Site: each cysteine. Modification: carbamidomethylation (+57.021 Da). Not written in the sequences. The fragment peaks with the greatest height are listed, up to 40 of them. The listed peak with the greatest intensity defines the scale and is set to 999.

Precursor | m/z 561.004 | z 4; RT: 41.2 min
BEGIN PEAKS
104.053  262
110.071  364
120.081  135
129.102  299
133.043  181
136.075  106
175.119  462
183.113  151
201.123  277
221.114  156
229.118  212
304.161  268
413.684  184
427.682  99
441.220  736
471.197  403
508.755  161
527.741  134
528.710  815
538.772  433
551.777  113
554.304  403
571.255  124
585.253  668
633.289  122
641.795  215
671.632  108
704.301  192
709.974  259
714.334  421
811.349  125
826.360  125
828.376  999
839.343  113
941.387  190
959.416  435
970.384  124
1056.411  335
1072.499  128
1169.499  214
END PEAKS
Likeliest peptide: IDDGHRLCSDLMNCLHER, probability 0.99
PTMs: only the fixed ones
Formula: C89H145N31O31S3
Share of listed intensity explained: 64%
Backbone bonds with an ion: 12 of 17
From protein: Protein kinase C and casein kinase substrate in neurons protein 2 (PACSIN2, Q9UNF0)
Measured neutral mass: 2239.987 Da
Stretches of unproven order: G4-S9
Peak identities:
- 104.05: imm M
- 110.07: imm H
- 133.04: imm C(cam)
- 175.12: y1+
- 201.12: a2+
- 221.11: y3++
- 229.12: b2+
- 304.16: y2+
- 441.22: y3+
- 527.74: b9++
- 554.30: y4+
- 585.25: b10++
- 633.29: y15+++
- 641.80: b11++
- 671.63: y16+++
- 709.97: y17+++
- 714.33: y5+
- 811.35: y6-NH3+
- 828.38: y6+
- 959.42: y7+
- 1072.50: y8+
- 1169.50: b10+

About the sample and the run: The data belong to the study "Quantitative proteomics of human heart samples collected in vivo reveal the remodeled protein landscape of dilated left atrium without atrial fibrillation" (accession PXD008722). Sample organism: Homo sapiens. Sample details: material: right atrium biopsy; clinical group: mitral valve regurgitation; fraction: 3. Proteins were cut into peptides with trypsin. The measurements used Q Exactive as the mass spectrometer and HCD for fragmentation.